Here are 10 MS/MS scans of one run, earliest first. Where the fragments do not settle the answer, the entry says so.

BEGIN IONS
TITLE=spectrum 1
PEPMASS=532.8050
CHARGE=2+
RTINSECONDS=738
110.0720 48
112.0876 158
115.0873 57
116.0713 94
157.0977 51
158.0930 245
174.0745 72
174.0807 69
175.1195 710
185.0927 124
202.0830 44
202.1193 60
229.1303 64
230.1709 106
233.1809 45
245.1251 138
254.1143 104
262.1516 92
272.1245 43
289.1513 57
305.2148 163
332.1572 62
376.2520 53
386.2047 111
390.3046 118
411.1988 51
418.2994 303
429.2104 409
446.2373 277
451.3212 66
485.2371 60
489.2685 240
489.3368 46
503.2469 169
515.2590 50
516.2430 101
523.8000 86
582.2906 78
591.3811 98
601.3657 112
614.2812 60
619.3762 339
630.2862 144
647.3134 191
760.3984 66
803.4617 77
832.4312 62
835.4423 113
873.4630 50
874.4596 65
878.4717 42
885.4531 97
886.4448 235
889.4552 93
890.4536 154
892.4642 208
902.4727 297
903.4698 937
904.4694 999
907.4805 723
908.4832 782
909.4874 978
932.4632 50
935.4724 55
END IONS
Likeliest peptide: (tmtpro)-LNSPSSR
Posterior probability: 50%
Competing matches: something unlisted [50%]
Peak labels: 175.1195: y1, 262.1516: y2, 446.2373: y4, 647.3134: y6, 418.2994: b1, 619.3762: b3, 803.4617: b5, 158.0930: y1-NH3, 245.1251: y2-NH3, 332.1572: y3-NH3, 429.2104: y4-NH3, 515.2590: y5-H2O, 516.2430: y5-NH3, 630.2862: y6-NH3, 601.3657: b3-H2O, 873.4630: b6-NH3, 390.3046: a1, 591.3811: a3, 523.8000: prec-H2O(2+), 254.1143: internal-SPS-H2O, 272.1245: internal-SPS, 112.0876: Imm-R-NH3, 305.2148: tag ion

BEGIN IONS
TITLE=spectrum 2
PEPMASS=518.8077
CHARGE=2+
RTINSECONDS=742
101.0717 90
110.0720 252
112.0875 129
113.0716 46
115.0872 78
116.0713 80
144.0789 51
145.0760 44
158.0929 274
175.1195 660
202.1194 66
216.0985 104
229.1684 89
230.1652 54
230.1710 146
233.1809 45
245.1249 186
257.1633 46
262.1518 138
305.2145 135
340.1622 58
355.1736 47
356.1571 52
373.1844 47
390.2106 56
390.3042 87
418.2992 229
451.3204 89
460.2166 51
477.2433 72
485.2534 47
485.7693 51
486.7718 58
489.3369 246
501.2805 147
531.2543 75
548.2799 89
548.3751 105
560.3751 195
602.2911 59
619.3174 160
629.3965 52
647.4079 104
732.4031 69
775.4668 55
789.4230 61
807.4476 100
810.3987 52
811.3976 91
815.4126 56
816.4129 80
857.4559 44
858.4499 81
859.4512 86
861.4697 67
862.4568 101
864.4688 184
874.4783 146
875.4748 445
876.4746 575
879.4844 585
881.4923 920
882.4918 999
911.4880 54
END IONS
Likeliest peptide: (tmtpro)-LAASQSR
Posterior probability: 99%
Calculated mass: 1035.5997 Da
Peak labels: 175.1195: y1, 262.1518: y2, 390.2106: y3, 477.2433: y4, 548.2799: y5, 619.3174: y6, 418.2992: b1, 489.3369: b2, 560.3751: b3, 647.4079: b4, 775.4668: b5, 158.0929: y1-NH3, 245.1249: y2-NH3, 373.1844: y3-NH3, 460.2166: y4-NH3, 531.2543: y5-NH3, 602.2911: y6-NH3, 629.3965: b4-H2O, 390.3042: a1, 101.0717: Imm-Q, 112.0875: Imm-R-NH3, 305.2145: tag ion

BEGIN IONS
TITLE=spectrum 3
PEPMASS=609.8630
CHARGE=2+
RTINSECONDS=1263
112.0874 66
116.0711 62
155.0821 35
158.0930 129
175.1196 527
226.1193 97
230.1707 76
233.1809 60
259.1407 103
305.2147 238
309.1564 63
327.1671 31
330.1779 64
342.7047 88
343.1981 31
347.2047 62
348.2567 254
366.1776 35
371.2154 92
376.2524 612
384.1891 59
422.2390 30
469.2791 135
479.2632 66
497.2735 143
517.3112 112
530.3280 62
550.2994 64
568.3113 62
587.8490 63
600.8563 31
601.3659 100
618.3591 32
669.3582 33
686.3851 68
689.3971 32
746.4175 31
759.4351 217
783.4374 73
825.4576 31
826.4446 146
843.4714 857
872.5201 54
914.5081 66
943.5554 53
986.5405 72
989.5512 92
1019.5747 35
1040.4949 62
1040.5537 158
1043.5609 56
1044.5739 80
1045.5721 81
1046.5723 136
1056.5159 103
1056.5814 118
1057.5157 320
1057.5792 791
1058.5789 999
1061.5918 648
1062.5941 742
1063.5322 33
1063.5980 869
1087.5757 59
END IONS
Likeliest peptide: (tmtpro)-APGATGLATR
Posterior probability: 99%
Calculated mass: 1217.7053 Da
Peak labels: 175.1196: y1, 347.2047: y3, 517.3112: y5, 618.3591: y6, 689.3971: y7, 746.4175: y8, 843.4714: y9, 422.2390: y9(2+), 376.2524: b1, 530.3280: b3, 601.3659: b4, 759.4351: b6, 872.5201: b7, 943.5554: b8, 158.0930: y1-NH3, 259.1407: y2-NH3, 330.1779: y3-NH3, 825.4576: y9-H2O, 826.4446: y9-NH3, 348.2567: a1, 600.8563: prec-H2O(2+), 226.1193: internal-PGA, 327.1671: internal-PGAT, 343.1981: internal-ATGL, 384.1891: internal-PGATG, 497.2735: internal-PGATGL, 112.0874: Imm-R-NH3, 305.2147: tag ion

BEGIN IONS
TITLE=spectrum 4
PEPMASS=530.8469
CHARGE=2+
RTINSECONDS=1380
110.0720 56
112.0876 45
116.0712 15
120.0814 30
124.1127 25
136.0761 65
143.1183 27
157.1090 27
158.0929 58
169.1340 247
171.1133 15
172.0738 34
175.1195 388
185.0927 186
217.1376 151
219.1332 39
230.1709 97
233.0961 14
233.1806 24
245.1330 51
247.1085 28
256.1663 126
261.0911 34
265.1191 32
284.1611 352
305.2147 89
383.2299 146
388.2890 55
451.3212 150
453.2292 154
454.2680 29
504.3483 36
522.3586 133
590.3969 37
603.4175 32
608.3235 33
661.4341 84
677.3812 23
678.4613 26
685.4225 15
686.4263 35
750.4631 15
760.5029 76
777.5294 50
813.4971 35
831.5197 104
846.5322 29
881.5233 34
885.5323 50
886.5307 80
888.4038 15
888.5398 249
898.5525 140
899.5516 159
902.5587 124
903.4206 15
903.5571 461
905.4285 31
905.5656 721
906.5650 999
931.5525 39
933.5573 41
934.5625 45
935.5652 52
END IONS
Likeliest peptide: (ac)-AAVVAK(tmtpro)R
Posterior probability: 99%
Calculated mass: 1059.6725 Da
Peak labels: 175.1195: y1, 678.4613: y3, 777.5294: y4, 185.0927: b2, 284.1611: b3, 383.2299: b4, 454.2680: b5, 157.1090: y1-H2O, 158.0929: y1-NH3, 590.3969: y2-NH3, 661.4341: y3-NH3, 760.5029: y4-NH3, 256.1663: a3, 603.4175: internal-VAK(tmtpro), 112.0876: Imm-R-NH3, 305.2147: tag ion

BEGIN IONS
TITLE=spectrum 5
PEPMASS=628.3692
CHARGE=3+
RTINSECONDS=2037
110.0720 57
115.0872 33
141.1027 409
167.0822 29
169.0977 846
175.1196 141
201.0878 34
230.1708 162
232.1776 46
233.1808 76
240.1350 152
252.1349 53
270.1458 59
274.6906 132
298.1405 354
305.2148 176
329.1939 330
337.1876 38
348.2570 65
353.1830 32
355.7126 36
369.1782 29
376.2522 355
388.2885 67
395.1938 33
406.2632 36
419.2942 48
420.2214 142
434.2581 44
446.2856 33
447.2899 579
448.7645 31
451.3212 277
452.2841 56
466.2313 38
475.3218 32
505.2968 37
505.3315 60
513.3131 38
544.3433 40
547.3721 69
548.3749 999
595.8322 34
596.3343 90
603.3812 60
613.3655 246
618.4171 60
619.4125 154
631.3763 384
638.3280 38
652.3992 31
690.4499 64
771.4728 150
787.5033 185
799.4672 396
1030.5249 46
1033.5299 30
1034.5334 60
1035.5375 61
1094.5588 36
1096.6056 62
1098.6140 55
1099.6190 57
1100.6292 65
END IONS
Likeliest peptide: (tmtpro)-AAPSPAPAEPAAPK(tmtpro)
Posterior probability: 99%
Calculated mass: 1882.0809 Da
Peak labels: 451.3212: y1, 548.3749: y2, 274.6906: y2(2+), 619.4125: y3, 690.4499: y4, 787.5033: y5, 376.2522: b1, 447.2899: b2, 544.3433: b3, 631.3763: b4, 799.4672: b6, 1096.6056: b9, 613.3655: b4-H2O, 348.2570: a1, 419.2942: a2, 603.3812: a4, 771.4728: a6, 141.1027: internal-AP-CO, 169.0977: internal-AP, 201.0878: internal-AE, 240.1350: internal-APA, 298.1405: internal-PAE, 337.1876: internal-PAPA, 353.1830: internal-APSP, 369.1782: internal-APAE, 395.1938: internal-PAEP, 466.2313: internal-PAPAE, 305.2148: tag ion

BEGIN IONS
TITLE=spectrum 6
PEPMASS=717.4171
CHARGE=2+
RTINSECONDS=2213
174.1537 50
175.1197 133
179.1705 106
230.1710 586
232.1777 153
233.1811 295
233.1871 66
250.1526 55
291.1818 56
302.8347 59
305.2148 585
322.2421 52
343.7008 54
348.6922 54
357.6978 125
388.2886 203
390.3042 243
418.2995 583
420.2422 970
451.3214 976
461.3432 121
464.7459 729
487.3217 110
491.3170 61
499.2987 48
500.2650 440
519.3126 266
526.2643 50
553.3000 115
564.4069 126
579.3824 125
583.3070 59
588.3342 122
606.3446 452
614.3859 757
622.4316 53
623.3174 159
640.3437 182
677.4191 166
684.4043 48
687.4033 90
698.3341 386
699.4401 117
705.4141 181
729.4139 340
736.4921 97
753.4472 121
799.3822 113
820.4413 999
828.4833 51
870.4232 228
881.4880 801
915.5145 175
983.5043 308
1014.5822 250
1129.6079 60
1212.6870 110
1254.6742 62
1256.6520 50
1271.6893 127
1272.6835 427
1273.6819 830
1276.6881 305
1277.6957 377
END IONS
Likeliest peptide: (tmtpro)-DYDTALK(tmtpro)
Posterior probability: 99%
Calculated mass: 1432.8059 Da
Peak labels: 451.3214: y1, 564.4069: y2, 736.4921: y4, 1014.5822: y6, 420.2422: b1, 583.3070: b2, 698.3341: b3, 799.3822: b4, 870.4232: b5, 983.5043: b6, 305.2148: tag ion

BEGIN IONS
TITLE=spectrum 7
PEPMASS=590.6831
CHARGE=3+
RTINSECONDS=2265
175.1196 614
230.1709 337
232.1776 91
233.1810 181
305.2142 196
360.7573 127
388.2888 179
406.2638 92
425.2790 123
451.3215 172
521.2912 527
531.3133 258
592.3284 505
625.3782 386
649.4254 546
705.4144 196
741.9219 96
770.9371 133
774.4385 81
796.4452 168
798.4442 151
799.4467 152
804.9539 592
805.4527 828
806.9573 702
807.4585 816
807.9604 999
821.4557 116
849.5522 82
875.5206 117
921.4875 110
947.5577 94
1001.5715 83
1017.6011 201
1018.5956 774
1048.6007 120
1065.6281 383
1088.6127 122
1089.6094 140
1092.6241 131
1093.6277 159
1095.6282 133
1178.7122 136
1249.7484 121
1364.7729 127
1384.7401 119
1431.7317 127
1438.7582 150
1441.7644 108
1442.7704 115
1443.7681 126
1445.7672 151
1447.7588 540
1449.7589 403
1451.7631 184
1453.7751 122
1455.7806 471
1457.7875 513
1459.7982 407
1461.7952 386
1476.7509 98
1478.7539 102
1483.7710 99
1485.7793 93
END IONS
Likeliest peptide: (tmtpro)-TDAISEEK(tmtpro)LR
Posterior probability: 99%
Calculated mass: 1769.0180 Da
Peak labels: 175.1196: y1, 360.7573: y3(2+), 849.5522: y4, 425.2790: y4(2+), 1065.6281: y6, 1178.7122: y7, 1249.7484: y8, 625.3782: y8(2+), 1364.7729: y9, 406.2638: b1, 521.2912: b2, 592.3284: b3, 705.4144: b4, 921.4875: b6, 741.9219: b8(2+), 1048.6007: y6-NH3, 774.4385: b5-H2O, 305.2142: tag ion

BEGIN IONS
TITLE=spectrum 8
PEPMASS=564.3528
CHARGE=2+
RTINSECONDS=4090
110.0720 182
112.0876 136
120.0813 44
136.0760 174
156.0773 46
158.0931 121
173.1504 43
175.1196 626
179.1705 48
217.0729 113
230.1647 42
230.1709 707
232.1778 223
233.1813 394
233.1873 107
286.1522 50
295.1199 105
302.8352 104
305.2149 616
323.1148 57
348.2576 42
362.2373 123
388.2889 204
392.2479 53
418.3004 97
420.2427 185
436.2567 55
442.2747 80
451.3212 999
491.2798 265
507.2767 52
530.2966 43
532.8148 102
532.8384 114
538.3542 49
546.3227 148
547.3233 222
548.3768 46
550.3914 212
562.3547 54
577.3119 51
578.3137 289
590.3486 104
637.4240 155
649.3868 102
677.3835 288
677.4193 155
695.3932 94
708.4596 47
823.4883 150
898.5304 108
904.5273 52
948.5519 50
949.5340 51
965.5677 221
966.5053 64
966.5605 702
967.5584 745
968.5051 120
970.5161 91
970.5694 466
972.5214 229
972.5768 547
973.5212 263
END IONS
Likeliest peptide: (tmtpro)-DAVIIHR
Posterior probability: 30%
Competing matches: something unlisted [70%]
Peak labels: 175.1196: y1, 708.4596: y6, 420.2427: b1, 491.2798: b2, 590.3486: b3, 158.0931: y1-NH3, 392.2479: a1, 562.3547: a3, 110.0720: Imm-H, 112.0876: Imm-R-NH3, 305.2149: tag ion

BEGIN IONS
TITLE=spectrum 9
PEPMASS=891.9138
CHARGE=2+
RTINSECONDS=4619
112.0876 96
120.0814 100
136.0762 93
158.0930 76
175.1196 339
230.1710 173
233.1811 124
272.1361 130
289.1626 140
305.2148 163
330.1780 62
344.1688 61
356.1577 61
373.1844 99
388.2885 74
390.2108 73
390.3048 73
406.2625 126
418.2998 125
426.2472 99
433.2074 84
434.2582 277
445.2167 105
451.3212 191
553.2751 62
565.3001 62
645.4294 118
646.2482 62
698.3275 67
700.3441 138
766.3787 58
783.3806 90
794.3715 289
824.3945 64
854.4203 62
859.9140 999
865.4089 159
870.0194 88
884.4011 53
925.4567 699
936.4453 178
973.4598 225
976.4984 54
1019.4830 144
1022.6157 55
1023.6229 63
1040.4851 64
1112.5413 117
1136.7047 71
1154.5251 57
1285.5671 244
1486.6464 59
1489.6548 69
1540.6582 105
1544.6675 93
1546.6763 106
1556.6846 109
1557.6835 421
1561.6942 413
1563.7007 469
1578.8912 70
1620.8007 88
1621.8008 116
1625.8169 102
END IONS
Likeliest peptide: (tmtpro)-EMNDAAM(ox)FYTNR
Posterior probability: 99%
Calculated mass: 1781.8037 Da
Peak labels: 175.1196: y1, 289.1626: y2, 390.2108: y3, 553.2751: y4, 700.3441: y5, 434.2582: b1, 565.3001: b2, 794.3715: b4, 865.4089: b5, 936.4453: b6, 158.0930: y1-NH3, 272.1361: y2-NH3, 373.1844: y3-NH3, 783.3806: y6-CH4SO, 854.4203: y7-CH4SO, 925.4567: y8-CH4SO, 1040.4851: y9-CH4SO, 1154.5251: y10-CH4SO, 1285.5671: y11-CH4SO, 1019.4830: b7-CH4SO, 406.2625: a1, 766.3787: a4, 859.9140: prec-CH4SO(2+), 112.0876: Imm-R-NH3, 120.0814: Imm-F, 136.0762: Imm-Y, 305.2148: tag ion

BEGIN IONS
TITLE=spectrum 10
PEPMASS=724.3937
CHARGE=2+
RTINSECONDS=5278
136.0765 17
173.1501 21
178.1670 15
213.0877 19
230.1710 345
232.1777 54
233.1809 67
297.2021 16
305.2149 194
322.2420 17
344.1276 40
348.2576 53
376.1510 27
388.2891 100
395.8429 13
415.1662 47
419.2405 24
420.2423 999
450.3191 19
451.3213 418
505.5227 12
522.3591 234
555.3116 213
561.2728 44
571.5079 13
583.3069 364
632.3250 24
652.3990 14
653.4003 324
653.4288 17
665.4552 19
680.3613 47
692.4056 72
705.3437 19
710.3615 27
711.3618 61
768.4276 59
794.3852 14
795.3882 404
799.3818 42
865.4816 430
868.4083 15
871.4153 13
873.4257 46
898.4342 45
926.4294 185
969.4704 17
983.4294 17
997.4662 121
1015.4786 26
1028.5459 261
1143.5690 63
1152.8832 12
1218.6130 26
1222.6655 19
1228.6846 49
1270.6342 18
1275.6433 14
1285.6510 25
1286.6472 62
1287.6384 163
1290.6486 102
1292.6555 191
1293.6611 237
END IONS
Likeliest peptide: (tmtpro)-DYPDMAK(tmtpro)
Posterior probability: 99%
Calculated mass: 1446.7674 Da
Peak labels: 451.3213: y1, 522.3591: y2, 653.4003: y3, 768.4276: y4, 865.4816: y5, 1028.5459: y6, 420.2423: b1, 583.3069: b2, 680.3613: b3, 795.3882: b4, 926.4294: b5, 997.4662: b6, 555.3116: a2, 898.4342: a5, 969.4704: a6, 213.0877: internal-PD, 344.1276: internal-PDM, 376.1510: internal-YPD, 415.1662: internal-PDMA, 136.0765: Imm-Y, 305.2149: tag ion

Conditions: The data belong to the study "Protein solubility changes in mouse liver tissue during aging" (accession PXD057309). The specimen is from Mus musculus. Sample conditions: run type: fraction series; material: liver; fraction: 31. Proteolytic enzyme: trypsin. These are HCD spectra acquired on Orbitrap Exploris 480.